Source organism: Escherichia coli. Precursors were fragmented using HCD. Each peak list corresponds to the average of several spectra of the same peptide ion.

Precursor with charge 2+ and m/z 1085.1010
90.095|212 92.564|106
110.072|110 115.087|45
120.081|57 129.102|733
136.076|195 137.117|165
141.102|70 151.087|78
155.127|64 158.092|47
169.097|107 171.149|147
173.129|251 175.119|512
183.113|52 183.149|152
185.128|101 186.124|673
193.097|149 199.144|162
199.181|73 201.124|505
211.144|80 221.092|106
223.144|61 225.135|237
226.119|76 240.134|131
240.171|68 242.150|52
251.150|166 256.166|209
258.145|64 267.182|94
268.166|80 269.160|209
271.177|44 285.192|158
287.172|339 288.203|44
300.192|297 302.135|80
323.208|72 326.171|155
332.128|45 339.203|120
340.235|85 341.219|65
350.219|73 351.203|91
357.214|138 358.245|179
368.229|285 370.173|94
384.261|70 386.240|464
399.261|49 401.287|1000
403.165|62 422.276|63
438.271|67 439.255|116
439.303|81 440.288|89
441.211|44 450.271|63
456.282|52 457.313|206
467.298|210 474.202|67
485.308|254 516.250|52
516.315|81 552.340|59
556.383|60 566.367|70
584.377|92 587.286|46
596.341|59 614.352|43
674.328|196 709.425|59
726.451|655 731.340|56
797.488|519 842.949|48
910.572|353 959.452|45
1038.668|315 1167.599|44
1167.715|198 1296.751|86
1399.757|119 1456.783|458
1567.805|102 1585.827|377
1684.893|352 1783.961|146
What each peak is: 158.09 y1-NH3+, 169.10 b2-NH3+, 171.15 int(VV-CO), 173.13 int(TV-CO), 175.12 y1+, 183.11 int(TV-H2O), 183.15 int(PL-CO), 185.13 int(LA), 186.12 b2+, 199.14 int(VV), 201.12 int(TV), 211.14 int(PL), 240.13 int(EK-H2O), 258.15 int(EK), 269.16 b3-H2O+, 271.18 y2-NH3+, 287.17 b3+, 288.20 y2+, 300.19 int(TVV), 326.17 int(PLD), 358.25 a4+, 368.23 b4-H2O+, 384.26 y3-NH3+, 386.24 b4+, 399.26 int(TVVV), 401.29 y3+, 439.26 int(PLDL), 457.31 a5+, 467.30 b5-H2O+, 485.31 b5+, 516.32 y4+, 552.34 int(PLDLI), 556.38 a6+, 566.37 b6-H2O+, 584.38 b6+, 709.43 y6-NH3+, 726.45 y6+, 797.49 y7+, 842.95 y15++, 910.57 y8+, 1038.67 y9+, 1167.72 y10+, 1296.75 y11+, 1399.76 y12+, 1456.78 y13+, 1567.81 y14-H2O+, 1585.83 y14+, 1684.89 y15+, 1783.96 y16+
Putative IDs: {"GKTVVVEGCEEKLAPLDLIR": "almost certain, 99%"}
Mods: none | Molecular formula: C95H165N25O30S | Calculated mass: 2168.1875 Da | Explained intensity: 67% | Protein: Putative selenoprotein YdfZ (ydfZ, P64463) | Order taken from the database: G1-K2, P15-L16